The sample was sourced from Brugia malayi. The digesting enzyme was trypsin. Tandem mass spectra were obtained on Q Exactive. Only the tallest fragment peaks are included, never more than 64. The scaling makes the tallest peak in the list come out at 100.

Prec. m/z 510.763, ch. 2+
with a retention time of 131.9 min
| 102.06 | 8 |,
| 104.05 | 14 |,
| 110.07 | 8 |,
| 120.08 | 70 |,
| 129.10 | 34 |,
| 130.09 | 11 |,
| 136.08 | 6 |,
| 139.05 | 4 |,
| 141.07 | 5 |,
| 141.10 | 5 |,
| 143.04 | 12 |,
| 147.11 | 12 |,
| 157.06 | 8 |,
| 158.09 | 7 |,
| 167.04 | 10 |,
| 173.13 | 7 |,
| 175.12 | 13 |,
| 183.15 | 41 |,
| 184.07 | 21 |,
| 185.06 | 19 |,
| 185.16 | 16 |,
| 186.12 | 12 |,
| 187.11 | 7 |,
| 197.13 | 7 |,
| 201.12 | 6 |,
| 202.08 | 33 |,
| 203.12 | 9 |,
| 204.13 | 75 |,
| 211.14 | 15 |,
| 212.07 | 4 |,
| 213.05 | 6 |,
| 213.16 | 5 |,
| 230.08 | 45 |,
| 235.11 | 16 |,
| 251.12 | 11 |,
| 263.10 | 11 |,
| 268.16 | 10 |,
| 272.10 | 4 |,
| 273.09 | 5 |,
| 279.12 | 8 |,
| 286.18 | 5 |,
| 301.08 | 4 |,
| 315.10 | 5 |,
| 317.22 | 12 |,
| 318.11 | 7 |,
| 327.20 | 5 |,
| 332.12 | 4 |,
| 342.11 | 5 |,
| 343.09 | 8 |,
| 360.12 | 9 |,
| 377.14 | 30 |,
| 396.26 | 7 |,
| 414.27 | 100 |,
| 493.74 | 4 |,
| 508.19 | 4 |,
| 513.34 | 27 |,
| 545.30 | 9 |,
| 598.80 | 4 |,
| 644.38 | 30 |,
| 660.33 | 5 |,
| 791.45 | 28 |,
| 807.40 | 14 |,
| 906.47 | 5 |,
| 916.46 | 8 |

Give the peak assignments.
147.11 is y1, 204.13 is y2, 317.22 is y3, 414.27 is y4, 513.34 is y5, 644.38 is y6, 791.45 is y7, 906.47 is y8, 230.08 is b2, 377.14 is b3, 508.19 is b4, 129.10 is y1-H2O, 130.09 is y1-NH3, 186.12 is y2-H2O, 187.11 is y2-NH3, 396.26 is y4-H2O, 212.07 is b2-H2O, 213.05 is b2-NH3, 360.12 is b3-NH3, 202.08 is a2, 183.15 is int(PI-CO), 197.13 is int(VP), 211.14 is int(PI), 235.11 is int(DF-CO), 251.12 is int(FM-CO), 263.10 is int(DF), 268.16 is int(PIG), 279.12 is int(FM), 104.05 is imm M, 120.08 is imm F

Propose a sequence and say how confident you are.
NDFMVPIGK
Posterior probability: 99%

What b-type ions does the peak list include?
b2, b3 and b4.

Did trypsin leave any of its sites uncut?
The peptide contains none.